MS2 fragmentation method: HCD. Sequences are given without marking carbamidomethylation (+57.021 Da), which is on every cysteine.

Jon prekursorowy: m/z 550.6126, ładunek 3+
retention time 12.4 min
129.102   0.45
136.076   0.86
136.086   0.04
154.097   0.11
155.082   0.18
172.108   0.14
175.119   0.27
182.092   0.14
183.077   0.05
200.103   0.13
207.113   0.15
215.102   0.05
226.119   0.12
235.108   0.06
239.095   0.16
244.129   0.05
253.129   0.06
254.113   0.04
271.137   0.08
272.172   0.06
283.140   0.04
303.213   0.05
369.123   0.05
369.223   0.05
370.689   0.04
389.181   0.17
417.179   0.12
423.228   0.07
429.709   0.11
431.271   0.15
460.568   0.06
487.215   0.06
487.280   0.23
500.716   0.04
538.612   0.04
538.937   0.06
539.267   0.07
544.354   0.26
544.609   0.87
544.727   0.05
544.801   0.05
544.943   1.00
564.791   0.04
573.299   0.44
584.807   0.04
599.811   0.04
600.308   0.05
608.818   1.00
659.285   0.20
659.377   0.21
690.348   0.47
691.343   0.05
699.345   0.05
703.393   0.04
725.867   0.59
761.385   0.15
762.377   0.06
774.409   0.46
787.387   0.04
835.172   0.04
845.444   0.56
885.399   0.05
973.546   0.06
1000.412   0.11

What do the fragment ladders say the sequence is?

From precursor m/z 550.6126 and charge 3+, the neutral mass comes to 1648.816 Da.

Series: y; read from: C-terminus; start: water plus a proton (19.018):
y1 175.119: +156.101 = R
y2 303.213: +128.094 = K
y3 431.271: +128.058 = Q
y4 544.354: +113.083 = L/I
y5 659.377: +115.023 = D
y6 774.409: +115.032 = D
y7 845.444: +71.035 = A
y8 973.546: +128.102 = K
Going from the last y ion to the whole peptide (MH+): 676.28 = residues not identified by this step

b ladder, read from the N-terminal end, beginning with a proton (1.007):
b2 200.103: +199.096 = a gap that could be A + Q
b3 271.137: +71.034 = A

Given the precursor mass, the b ion at 271.137 and the y ion at 973.546 break bonds that are 406.15 apart: residues not identified by this step

These steps get as far as {199.096}A{406.15}KADDLQKR, leaving the gaps open. Read L as L or I.

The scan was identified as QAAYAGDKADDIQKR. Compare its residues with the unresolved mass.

Gap 199.096 -> QA (199.096)
Gap 406.15 -> YAGD (406.149)
Calculated mass 1648.817 Da; observed 1648.816 Da.

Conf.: confident
Annotation: {"136.076": "immonium Y", "172.108": "a2", "175.119": "y1", "182.092": "b2-H2O", "183.077": "b2-NH3", "200.103": "b2", "207.113": "int AY-CO", "235.108": "int AY", "244.129": "int DK", "253.129": "b3-H2O", "254.113": "b3-NH3", "271.137": "b3", "303.213": "y2", "417.179": "b4-NH3", "423.228": "y7++", "429.709": "b9-H2O++", "431.271": "y3", "460.568": "y12+++", "487.280": "y8++", "544.354": "y4", "544.609": "precursor-H2O+++", "544.943": "precursor-H2O+++ isotope", "564.791": "y10-NH3++", "573.299": "y10++", "599.811": "y11-H2O++", "600.308": "y11-NH3++", "608.818": "y11++", "659.377": "y5", "690.348": "y12++", "725.867": "y13++", "761.385": "y14++", "774.409": "y6", "845.444": "y7", "973.546": "y8"}